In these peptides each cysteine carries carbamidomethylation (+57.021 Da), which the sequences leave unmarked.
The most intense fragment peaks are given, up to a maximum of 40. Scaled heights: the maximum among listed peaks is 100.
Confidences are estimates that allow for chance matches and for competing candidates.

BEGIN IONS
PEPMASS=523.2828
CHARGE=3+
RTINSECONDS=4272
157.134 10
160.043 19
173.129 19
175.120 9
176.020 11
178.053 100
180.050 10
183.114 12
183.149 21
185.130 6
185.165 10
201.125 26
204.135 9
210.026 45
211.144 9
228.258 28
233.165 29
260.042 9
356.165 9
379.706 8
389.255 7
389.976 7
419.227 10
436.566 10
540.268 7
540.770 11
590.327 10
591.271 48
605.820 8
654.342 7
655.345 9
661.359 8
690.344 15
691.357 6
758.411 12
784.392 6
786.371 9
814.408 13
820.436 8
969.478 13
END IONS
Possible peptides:
1. FIPLQNAEHELTR | 0.90
Modifications: none | Molecular formula: C70H110N20O21 | Theoretical neutral mass: 1566.8154 Da | Matched intensity: 17% | Cleavages seen: 7 of 12 | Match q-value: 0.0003 | From protein: palmitoyl-protein hydrolase (DBV15_00905, A0A4S2JCQ6) | Measured neutral mass: 1566.827 Da | Residues whose order the peaks leave open: F1-I2, L4-Q5, N6-A7, H9-E10, L11-T12
Identified fragments: y1 175.120; y3 389.255; y5 655.345; y6 784.392; y8 969.478; y10++ 605.820; y11++ 654.342; y11+++ 436.566; y9-H2O++ 540.268; a2 233.165

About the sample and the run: Material from Temnothorax nylanderi was analysed. The study asks how the cestode Anomotaenia brevis changes its ant intermediate host Temnothorax nylanderi, which lives longer and changes behaviour and colour when infected. Haemolymph proteomes of infected ants and uninfected ants were compared to find parasite-secreted proteins and shifts in host proteins. For digestion, trypsin was used. Spectra from Q Exactive HF, fragmentation method HCD.